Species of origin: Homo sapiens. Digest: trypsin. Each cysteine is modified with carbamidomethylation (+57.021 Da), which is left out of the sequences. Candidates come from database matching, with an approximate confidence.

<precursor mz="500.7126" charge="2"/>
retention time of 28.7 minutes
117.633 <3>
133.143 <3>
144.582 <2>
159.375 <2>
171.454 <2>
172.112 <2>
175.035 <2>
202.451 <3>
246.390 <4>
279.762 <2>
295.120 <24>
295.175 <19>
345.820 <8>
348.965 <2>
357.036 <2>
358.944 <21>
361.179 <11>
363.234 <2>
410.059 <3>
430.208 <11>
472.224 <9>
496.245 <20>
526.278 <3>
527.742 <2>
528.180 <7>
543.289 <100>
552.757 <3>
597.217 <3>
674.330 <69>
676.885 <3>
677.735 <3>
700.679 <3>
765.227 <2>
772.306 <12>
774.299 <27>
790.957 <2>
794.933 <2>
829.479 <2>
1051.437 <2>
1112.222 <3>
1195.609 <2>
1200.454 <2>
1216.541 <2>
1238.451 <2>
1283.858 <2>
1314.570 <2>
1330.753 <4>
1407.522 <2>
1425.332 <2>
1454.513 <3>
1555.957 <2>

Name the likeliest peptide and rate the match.
DLMLS[+79.9663]GER
P(correct): 0.99

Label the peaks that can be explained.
{"543.29": "y5-H3PO4", "674.33": "y6-H3PO4", "772.31": "y6", "361.18": "y3", "430.21": "y4-H3PO4", "528.18": "y4"}

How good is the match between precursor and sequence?
Theory gives m/z 500.7121; the error is then +1.0 ppm.